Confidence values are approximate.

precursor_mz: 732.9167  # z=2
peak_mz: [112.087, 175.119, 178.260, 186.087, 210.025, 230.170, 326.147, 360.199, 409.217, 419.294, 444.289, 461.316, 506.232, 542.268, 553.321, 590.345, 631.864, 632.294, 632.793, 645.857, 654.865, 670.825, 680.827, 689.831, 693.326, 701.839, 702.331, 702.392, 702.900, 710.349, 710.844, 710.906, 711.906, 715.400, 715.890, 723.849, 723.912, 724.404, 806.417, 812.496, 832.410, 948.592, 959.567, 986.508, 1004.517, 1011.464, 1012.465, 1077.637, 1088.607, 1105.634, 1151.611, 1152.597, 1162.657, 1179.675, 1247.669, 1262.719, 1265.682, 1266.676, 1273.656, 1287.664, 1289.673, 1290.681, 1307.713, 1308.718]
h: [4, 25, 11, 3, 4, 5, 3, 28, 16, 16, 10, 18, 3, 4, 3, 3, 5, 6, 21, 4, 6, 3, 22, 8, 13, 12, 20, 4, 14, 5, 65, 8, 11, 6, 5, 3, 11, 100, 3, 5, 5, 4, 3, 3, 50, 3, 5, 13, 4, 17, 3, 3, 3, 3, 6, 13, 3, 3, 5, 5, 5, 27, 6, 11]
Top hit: (+304.21)-RPTGLFEGQR
Posterior probability: 99%
Alternatives: -
Mods: a TMTpro tag on the N-terminus
Error: +1.3 ppm
Intensity explained: 41%
Source protein: Phosphoglucomutase-like protein 5 (Pgm5, Q8BZF8)
Protein positions: 29-38
Observed mass: 1463.819 Da
Order not shown by the fragments: P2-T3, G4-E7
Assignments: imm R-NH3 at 112.087; y1 at 175.119; y3 at 360.199; b1 at 461.316; b7 2+ at 553.321; b9 2+ at 645.857; p-H2O 2+ at 723.912; p-NH3 2+ at 724.404; y7 at 806.417; b5-NH3 at 812.496; b6-NH3 at 959.567; y9-H2O at 986.508; y9 at 1004.517; a7 at 1077.637; b7-NH3 at 1088.607; b7 at 1105.634; b8 at 1162.657

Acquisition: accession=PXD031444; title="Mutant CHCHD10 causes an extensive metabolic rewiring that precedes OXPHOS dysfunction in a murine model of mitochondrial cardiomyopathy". Sample: Mus musculus. Sample details: material: heart. The protease used was trypsin. Which instrument and fragmentation? Orbitrap Fusion Lumos and HCD.